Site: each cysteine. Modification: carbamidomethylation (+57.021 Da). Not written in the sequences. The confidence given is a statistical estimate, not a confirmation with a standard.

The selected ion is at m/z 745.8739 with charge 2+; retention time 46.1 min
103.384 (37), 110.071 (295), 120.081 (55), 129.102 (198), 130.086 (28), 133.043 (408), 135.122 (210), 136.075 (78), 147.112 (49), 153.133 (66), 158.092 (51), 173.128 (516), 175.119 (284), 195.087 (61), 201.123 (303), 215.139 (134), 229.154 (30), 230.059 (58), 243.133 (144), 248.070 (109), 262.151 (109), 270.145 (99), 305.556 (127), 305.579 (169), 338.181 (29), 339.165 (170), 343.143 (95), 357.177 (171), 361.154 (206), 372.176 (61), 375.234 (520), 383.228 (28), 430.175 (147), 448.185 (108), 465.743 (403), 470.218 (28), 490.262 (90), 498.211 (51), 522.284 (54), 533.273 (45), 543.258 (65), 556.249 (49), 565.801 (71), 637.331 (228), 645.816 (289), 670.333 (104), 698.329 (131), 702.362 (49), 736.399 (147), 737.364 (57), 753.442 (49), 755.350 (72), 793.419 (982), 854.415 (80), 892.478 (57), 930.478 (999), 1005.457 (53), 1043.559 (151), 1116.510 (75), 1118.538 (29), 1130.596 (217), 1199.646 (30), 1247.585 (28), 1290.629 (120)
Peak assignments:
175.119 → y(1)+ +R
262.151 → y(2)+ +S
375.234 → y(3)+ +L
490.262 → y(4)+ +D
637.331 → y(5)+ +F
736.399 → y(6)+ +V
793.419 → y(7)+ +G
930.478 → y(8)+ +H
465.743 → y(8)++
1043.559 → y(9)+ +L
522.284 → y(9)++
1130.596 → y(10)+ +S
565.801 → y(10)++
1290.629 → y(11)+ +C
645.816 → y(11)++
702.362 → y(12)++ +L
201.123 → b(2)+ +SL
361.154 → b(3)+ +C
448.185 → b(4)+ +S
698.329 → b(6)+ +LH
755.350 → b(7)+ +G
854.415 → b(8)+ +V
1116.510 → b(10)+ +FD
158.092 → y(1)-NH3+
343.143 → b(3)-H2O+
430.175 → b(4)-H2O+
543.258 → b(5)-H2O+
173.128 → a(2)+
670.333 → a(6)+
737.364 → prec-NH3++
195.087 → internal HG
230.059 → internal CS-H2O
248.070 → internal CS
338.181 → internal SLH
498.211 → internal CSLH
110.071 → imm(H)
120.081 → imm(F)
133.043 → imm(C(cam))
First choice: SLCSLHGVFDLSR
How sure: 99%
Next best: -
Modifications: only the fixed ones
Molecular formula: C64H103N19O20S
Error: -1.0 ppm
Bond coverage: 12 of 12
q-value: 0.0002
Observed mass: 1489.733 Da

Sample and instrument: Source species: Mus musculus. Conditions of this sample: treatment: pulsed SILAC heavy lysine diet. Digestion protease: trypsin. Ions fragmented via HCD.